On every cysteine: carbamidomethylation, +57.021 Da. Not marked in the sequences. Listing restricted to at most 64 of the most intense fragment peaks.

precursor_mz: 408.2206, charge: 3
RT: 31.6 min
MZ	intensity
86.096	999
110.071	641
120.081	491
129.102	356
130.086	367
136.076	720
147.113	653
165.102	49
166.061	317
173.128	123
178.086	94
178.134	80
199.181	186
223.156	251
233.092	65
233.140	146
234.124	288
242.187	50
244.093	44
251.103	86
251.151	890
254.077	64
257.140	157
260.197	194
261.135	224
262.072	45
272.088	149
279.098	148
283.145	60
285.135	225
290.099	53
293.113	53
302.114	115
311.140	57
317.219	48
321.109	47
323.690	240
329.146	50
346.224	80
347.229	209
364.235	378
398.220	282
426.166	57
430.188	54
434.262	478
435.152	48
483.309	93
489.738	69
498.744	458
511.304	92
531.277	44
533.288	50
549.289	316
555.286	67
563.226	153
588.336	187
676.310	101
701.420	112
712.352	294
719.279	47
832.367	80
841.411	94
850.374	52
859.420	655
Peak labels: L/I immonium = 86.096, int(LH) = 251.151, Y immonium = 136.076, y_7 = 859.420, y_1 = 147.113, H immonium = 110.071, F immonium = 120.081, y_4 = 434.262, y_8^2 = 498.744, b_3 = 364.235, y_1-NH3 = 130.086, y_1-H2O = 129.102, y_5 = 549.289, y_6 = 712.352, int(LHF) = 398.220, int(LH-CO) = 223.156, int(HF) = 285.135, y_3 = 347.229, y_2 = 260.197, a_2 = 199.181, int(HF-CO) = 257.140, int(HFYD) = 563.226, int(DSS-H2O) = 272.088, int(YD) = 279.098, y_7-H2O = 841.411, a_4 = 483.309, b_4 = 511.304, int(YD-CO) = 251.103, b_3-H2O = 346.224, y_8-H2O^2 = 489.738, y_9^2 = 555.286, int(FY-CO) = 283.145, int(FYD) = 426.166, int(FY) = 311.140, int(DSS) = 290.099, y_2-H2O = 242.187, y_5-H2O = 531.277
Proposed peptide: LLHFYDSSIK (confident)
Mods: none
Formula: C58H87N13O16
Calculated mass: 1221.6394 Da
Precursor mass error: +0.5 ppm
Share of listed intensity explained: 79%
Bonds covered: 9 of 9
Measured neutral mass: 1221.640 Da
Order taken from the database: none

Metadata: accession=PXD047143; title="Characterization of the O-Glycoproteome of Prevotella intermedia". The material is from Prevotella intermedia ATCC 25611 = DSM 20706. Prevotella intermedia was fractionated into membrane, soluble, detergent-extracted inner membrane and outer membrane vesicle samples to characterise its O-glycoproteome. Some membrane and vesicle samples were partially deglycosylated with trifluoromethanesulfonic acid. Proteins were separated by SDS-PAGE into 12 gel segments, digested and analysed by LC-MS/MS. Sample details: strain: ATCC 25611. The enzyme used for digestion was trypsin. Note that the instrument was Orbitrap Fusion Lumos.